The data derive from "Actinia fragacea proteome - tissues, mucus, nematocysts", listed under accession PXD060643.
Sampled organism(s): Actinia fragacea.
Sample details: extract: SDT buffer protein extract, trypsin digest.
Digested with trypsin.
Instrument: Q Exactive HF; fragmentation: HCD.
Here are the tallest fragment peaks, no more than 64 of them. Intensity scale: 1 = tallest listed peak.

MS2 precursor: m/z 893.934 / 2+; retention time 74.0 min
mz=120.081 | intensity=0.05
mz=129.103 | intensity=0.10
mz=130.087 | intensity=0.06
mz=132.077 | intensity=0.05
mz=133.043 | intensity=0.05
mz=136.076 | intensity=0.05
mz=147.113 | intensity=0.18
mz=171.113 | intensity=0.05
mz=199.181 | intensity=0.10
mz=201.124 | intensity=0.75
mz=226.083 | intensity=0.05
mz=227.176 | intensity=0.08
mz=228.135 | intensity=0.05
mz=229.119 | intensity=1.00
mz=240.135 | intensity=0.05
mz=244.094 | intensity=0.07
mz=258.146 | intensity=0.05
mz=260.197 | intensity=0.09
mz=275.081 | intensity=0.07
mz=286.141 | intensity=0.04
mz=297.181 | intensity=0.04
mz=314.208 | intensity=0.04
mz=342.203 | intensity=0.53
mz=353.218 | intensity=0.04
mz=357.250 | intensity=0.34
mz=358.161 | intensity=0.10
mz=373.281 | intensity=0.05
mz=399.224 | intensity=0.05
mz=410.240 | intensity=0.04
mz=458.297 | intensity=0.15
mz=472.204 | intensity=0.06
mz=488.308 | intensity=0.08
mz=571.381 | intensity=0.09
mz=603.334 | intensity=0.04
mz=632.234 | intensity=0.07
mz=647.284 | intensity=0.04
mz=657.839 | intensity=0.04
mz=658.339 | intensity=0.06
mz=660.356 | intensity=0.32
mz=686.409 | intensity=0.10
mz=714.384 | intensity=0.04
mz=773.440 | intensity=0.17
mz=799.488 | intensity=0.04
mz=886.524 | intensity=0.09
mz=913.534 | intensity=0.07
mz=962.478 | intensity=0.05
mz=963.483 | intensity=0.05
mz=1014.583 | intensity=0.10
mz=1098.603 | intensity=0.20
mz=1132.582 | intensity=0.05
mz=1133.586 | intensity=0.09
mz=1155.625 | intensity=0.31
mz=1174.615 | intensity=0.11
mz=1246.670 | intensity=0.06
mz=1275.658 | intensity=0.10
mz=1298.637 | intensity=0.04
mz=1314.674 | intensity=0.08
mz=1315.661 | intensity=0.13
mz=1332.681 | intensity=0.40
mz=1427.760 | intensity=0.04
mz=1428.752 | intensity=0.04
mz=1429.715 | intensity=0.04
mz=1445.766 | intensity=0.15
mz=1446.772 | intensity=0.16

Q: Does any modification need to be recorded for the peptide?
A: Yes, this peptide has carbamidomethylation on C5.

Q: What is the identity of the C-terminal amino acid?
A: It is lysine (K).

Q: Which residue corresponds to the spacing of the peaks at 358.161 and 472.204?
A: A residue mass of 114.043, that of asparagine (N), matches the observed gap of 114.043.

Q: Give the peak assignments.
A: 147.11 [y(1) +K], 260.20 [y(2) +L], 373.28 [y(3) +L], 488.31 [y(4) +D], 603.33 [y(5) +D], 660.36 [y(6) +G], 773.44 [y(7) +L], 886.52 [y(8) +L], 1098.60 [y(10) +PD], 1155.63 [y(11) +G], 1315.66 [y(12) +C[Carbamidomethyl]], 229.12 [b(2) +DL], 358.16 [b(3) +E], 472.20 [b(4) +N], 632.23 [b(5) +C[Carbamidomethyl]], 129.10 [y(1)-H2O], 130.09 [y(1)-NH3], 1298.64 [y(12)-NH3], 201.12 [a(2)], 171.11 [internal-LG], 199.18 [internal-LL-CO], 226.08 [internal-EN-H2O], 227.18 [internal-LL], 244.09 [internal-EN], 275.08 [internal-NC[Carbamidomethyl]], 286.14 [internal-LGD], 342.20 [internal-DLL], 399.22 [internal-DLLG], 133.04 [immonium C(cam)]

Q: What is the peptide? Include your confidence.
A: DLENC[Carbamidomethyl]GPDLLGDDLLK (firm)

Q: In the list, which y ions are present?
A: y1, y2, y3, y4, y5, y6, y7, y8, y10, y11 and y12.

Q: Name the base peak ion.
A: Assignment for m/z 229.119: b(2), i.e. the first 2 residues (DL), charge 1+.

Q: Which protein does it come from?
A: Peroxin-19 (LOC116295306, A0A6P8HUJ7, Actinia tenebrosa), residues 159 to 174.

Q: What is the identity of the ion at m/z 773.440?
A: That peak, m/z 773.440, is y(7): the last 7 residues (LGDDLLK), charge 1+.